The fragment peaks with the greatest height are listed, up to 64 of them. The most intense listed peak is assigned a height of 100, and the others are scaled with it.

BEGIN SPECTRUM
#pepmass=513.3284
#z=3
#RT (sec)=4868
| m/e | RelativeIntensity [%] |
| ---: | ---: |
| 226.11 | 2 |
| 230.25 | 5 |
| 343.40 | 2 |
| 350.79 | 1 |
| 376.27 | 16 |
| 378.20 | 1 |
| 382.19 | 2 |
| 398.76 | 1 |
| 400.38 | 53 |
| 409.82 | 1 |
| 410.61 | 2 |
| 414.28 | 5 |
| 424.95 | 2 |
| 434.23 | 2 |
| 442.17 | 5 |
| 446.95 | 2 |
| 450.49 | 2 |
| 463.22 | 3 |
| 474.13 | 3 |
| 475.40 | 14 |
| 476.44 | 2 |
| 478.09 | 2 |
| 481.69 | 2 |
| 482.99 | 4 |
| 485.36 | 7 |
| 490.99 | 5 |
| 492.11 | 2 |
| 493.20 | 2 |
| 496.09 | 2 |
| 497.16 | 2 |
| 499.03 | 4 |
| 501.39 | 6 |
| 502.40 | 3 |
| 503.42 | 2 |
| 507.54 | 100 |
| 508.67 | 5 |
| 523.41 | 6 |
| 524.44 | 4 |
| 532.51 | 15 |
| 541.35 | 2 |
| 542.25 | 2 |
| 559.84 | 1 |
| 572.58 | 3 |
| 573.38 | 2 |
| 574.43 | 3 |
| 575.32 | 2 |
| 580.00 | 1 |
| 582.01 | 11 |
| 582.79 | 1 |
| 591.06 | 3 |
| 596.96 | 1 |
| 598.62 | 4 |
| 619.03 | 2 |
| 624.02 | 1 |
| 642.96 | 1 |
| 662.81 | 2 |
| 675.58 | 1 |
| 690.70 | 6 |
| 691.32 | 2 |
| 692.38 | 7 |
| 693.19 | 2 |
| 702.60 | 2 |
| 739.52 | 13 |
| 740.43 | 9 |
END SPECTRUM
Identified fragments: 376.27: y1 | 475.40: y2 | 574.43: y3 | 702.60: y4 | 400.38: y5²⁺ | 598.62: y9²⁺ | 343.40: b1 | 739.52: b5 | 532.51: b8²⁺ | 582.01: b9²⁺ | 507.54: parent-H2O³⁺ | 476.44: y2 iso1
Possible peptides: {"[TMT6plex]-LPTPTPQVVK[TMT6plex]": "99%"}
Modified residues: a TMT 6/10/11-plex tag on the N-terminus and a TMT 6/10/11-plex tag on K10 | Elemental formula: C66[13C]8H126N14[15N]2O18 | Calculated mass: 1536.9645 Da | Matched intensity: 62% | Bonds covered: 6 of 9 | Protein: Isoform 4 of Microtubule-associated protein 4 (MAP4, P27816-4) | Precursor neutral mass: 1536.963 Da

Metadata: The sample was prepared from Homo sapiens. Sample conditions: fraction: 18. Digestion: trypsin. Instrument: Orbitrap Fusion Lumos, CID. Low-resolution MS/MS; allow 0.5 m/z on fragment masses.